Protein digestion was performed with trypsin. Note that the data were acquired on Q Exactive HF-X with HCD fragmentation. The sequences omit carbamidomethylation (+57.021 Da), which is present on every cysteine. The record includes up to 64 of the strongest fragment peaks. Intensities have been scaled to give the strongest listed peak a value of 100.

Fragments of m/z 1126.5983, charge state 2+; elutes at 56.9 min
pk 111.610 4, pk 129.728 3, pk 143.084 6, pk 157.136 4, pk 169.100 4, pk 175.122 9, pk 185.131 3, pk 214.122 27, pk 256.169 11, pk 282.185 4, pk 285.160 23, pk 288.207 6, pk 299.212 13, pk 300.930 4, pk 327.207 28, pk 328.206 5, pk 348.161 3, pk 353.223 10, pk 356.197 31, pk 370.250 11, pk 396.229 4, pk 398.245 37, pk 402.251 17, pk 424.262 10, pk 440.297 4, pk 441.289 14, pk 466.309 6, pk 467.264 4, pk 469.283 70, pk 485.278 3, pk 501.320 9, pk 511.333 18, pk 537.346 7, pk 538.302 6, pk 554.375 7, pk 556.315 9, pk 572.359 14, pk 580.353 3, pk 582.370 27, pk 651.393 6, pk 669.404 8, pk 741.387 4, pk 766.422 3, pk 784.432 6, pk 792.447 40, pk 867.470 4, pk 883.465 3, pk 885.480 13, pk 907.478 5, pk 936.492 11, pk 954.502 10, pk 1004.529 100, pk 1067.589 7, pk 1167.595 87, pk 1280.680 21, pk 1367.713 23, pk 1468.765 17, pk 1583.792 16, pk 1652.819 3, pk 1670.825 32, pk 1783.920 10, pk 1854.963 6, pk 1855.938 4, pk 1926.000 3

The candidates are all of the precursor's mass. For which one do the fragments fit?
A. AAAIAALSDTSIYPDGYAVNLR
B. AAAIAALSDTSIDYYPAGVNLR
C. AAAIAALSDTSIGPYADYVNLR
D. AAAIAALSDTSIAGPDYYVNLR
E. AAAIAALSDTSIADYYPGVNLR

A, peptide AAAIAALSDTSIYPDGYAVNLR. Matching the b and y ions to the spectrum gives 24 for A, 20 for B, 20 for C, 20 for D and 20 for E.

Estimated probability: 0.99
Peak identities: 175.122: y(1) | 288.207: y(2) | 402.251: y(3) | 501.320: y(4) | 572.359: y(5) | 792.447: y(7) | 907.478: y(8) | 1004.529: y(9) | 1167.595: y(10) | 1280.680: y(11) | 1367.713: y(12) | 1468.765: y(13) | 1583.792: y(14) | 1670.825: y(15) | 1783.920: y(16) | 1854.963: y(17) | 1926.000: y(18) | 143.084: b(2) | 214.122: b(3) | 327.207: b(4) | 398.245: b(5) | 469.283: b(6) | 582.370: b(7) | 669.404: b(8) | 784.432: b(9) | 885.480: b(10) | 1652.819: y(15)-H2O | 651.393: b(8)-H2O | 766.422: b(9)-H2O | 867.470: b(10)-H2O | 954.502: b(11)-H2O | 1067.589: b(12)-H2O | 299.212: a(4) | 370.250: a(5) | 441.289: a(6) | 554.375: a(7) | 157.136: AI-CO internal | 185.131: AI internal | 256.169: AAI internal | 285.160: AVN internal